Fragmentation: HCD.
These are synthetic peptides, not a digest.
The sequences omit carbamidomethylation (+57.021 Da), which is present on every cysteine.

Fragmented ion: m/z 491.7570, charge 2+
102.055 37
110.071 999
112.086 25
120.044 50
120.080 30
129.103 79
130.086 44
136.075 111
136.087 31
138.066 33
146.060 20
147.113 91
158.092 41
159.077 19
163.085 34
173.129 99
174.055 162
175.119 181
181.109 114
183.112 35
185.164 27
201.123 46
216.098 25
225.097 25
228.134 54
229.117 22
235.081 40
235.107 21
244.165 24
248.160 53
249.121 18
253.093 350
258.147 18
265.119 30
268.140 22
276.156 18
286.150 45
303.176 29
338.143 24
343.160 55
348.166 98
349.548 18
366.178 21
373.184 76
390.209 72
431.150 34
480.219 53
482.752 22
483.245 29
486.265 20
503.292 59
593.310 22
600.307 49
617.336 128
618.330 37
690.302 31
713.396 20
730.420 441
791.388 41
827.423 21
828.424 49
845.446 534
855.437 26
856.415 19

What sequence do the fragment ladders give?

The precursor m/z of 491.7570 at charge 2+ translates to a neutral mass of 981.499 Da.

From the C-terminus, the y series, with water plus one proton (19.018) as its origin:
y1 175.119: +156.101 = R
y2 303.176: +128.057 = Q
y3 390.209: +87.033 = S
y4 503.292: +113.083 = L/I
y5 617.336: +114.044 = N
y6 730.420: +113.084 = L/I
y7 845.446: +115.026 = D
Step from the final y ion to the whole peptide (MH+): 137.06 = H

b-ion ladder, read starting at the N-terminus, from a single proton (1.007):
b2 253.093: +252.086 = a mass that would fit D + H
b3 366.178: +113.085 = L/I
b4 480.219: +114.041 = N
b5 593.310: +113.091 = L/I
Gap between the last b ion and the whole peptide (MH+, less water): 371.19 = a gap of unknown composition

Match: HDLNLSQR, calculated mass 981.499 Da. The masses do not tell L from I, so that choice is not read from the ladders.

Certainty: confident
Fragment ions: 175.12 = y_1 | 303.18 = y_2 | 390.21 = y_3 | 503.29 = y_4 | 617.34 = y_5 | 730.42 = y_6 | 845.45 = y_7 | 253.09 = b_2 | 366.18 = b_3 | 480.22 = b_4 | 593.31 = b_5 | 158.09 = y_1-NH3 | 286.15 = y_2-NH3 | 373.18 = y_3-NH3 | 486.27 = y_4-NH3 | 600.31 = y_5-NH3 | 713.40 = y_6-NH3 | 828.42 = y_7-NH3 | 235.08 = b_2-H2O | 348.17 = b_3-H2O | 225.10 = a_2 | 482.75 = precursor-H2O++ | 483.25 = precursor-NH3++ | 173.13 = LS-CO internal | 183.11 = LS-H2O internal | 201.12 = LS internal | 216.10 = SQ internal | 228.13 = LN internal | 229.12 = DL internal | 343.16 = DLN internal | 110.07 = H immonium | 112.09 = R-NH3 immonium